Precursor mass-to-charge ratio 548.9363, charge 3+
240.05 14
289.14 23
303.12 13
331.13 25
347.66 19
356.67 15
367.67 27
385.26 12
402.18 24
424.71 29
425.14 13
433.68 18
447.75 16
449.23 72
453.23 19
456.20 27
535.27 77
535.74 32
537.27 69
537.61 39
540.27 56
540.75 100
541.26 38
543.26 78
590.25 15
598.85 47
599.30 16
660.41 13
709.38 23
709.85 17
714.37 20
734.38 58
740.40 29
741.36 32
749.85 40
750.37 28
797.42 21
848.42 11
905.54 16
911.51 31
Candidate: YRGYSLGNWVC(+57.02)AAK (very strong, 99%)
Mods: carbamidomethylation on C11 | Elemental formula: C74H109N21O20S | Calculated monoisotopic mass: 1643.7878 Da | Precursor mass error: -0.5 ppm | Matched intensity: 51% | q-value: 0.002 | From protein: Lysozyme C (LYZ, P00698) | Protein positions: 38-51 | Precursor neutral mass: 1643.787 Da | Termini: one end was not made by the enzyme | Order taken from the database: R2-Y4, S5-L6, W9-V10
What each peak is: 289.14 y3; 303.12 b2-NH3; 367.67 y6 2+; 424.71 y7 2+; 449.23 y4; 453.23 y8 2+; 456.20 b8 2+; 540.27 b4; 543.26 p-H2O 3+; 598.85 b10 2+; 714.37 b12 2+; 734.38 y6; 740.40 b6; 741.36 y13 2+; 749.85 b13 2+; 797.42 b7; 848.42 y7; 905.54 y8; 911.51 b8

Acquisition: Source species: Acidithiobacillus caldus. Sample details: material: planktonic cells. Proteins were subjected to digestion with trypsin. Acquisition instrument: LTQ Orbitrap Elite. The fragment scans are low resolution (about ±0.5 m/z).